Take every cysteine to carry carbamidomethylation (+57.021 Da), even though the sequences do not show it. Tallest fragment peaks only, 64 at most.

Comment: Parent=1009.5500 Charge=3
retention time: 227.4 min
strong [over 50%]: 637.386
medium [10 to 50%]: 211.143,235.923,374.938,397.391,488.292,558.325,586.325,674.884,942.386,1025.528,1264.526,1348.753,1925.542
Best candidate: LFDPIPEITDPLVDLPILYSVTSPMIK
Conf.: 60%
What each peak is: 488.292 [y4] | 1025.528 [y9] | 1348.753 [y12] | 674.884 [y12++] | 586.325 [b5]

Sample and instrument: Sample from Caenorhabditis elegans. Proteins were cut into peptides with trypsin. The peptides were measured on Q Exactive.